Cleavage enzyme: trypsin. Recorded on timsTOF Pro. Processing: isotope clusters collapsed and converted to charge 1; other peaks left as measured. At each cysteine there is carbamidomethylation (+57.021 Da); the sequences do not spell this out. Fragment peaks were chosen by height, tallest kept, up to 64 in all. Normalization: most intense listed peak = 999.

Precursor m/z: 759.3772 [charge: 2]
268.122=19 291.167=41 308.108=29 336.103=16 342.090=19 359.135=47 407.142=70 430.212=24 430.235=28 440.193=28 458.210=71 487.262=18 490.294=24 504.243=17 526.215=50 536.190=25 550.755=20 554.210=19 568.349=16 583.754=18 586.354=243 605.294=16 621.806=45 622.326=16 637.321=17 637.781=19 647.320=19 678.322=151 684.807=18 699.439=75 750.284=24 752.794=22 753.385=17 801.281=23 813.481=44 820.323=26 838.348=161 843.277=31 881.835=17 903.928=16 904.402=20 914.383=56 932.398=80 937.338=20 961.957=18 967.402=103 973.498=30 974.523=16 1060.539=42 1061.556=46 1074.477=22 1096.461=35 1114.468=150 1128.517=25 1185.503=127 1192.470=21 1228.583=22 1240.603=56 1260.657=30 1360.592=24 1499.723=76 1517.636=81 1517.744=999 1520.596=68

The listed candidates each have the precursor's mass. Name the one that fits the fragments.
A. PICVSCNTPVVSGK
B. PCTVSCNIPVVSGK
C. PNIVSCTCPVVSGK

Answer: B

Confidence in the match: confident, 99%
Peak assignments:
  291.167 y3
  359.135 b3
  430.212 a4
  440.193 b4-H2O
  458.210 b4
  487.262 y9²⁺
  568.349 y6-H2O
  586.354 y6
  622.326 y12-NH3²⁺
  699.439 y7
  813.481 y8
  904.402 a8
  914.383 b8-H2O
  932.398 b8
  973.498 y9
  1060.539 y10
  1128.517 b10
  1260.657 y12
  1517.744 precursor